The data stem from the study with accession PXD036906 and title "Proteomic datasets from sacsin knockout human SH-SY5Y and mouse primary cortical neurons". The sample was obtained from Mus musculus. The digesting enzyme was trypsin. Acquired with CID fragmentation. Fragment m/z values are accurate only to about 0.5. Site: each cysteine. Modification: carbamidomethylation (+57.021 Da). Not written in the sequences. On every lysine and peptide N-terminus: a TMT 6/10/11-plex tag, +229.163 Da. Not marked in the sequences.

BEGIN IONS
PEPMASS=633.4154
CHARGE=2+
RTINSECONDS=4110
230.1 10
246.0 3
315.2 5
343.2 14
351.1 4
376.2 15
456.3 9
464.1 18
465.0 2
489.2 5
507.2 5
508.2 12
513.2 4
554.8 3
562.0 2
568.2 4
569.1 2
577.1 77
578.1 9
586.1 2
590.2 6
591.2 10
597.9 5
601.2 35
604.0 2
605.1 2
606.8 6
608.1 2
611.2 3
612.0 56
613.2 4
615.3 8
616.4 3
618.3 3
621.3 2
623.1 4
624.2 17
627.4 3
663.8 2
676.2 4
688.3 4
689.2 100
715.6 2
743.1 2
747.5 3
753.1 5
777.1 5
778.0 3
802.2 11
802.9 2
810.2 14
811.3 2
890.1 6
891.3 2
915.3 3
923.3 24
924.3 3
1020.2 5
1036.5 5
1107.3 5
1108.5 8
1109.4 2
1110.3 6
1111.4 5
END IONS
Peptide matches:
- ILGYTLK, good, 95%
Modifications: only the fixed ones
Monoisotopic mass: 1264.8161 Da
Precursor error: +0.2 ppm
Bond coverage: 6 of 6
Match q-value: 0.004
Residues whose order the peaks leave open: none
Identified fragments: 315.2 [a1]; 343.2 [b1]; 376.2 [y1]; 456.3 [b2]; 489.2 [y2]; 513.2 [b3]; 590.2 [y3]; 624.2 [precursor-H2O^2]; 676.2 [b4]; 777.1 [b5]; 810.2 [y5]; 811.3 [y5 iso1]; 923.3 [y6]; 924.3 [y6 iso1]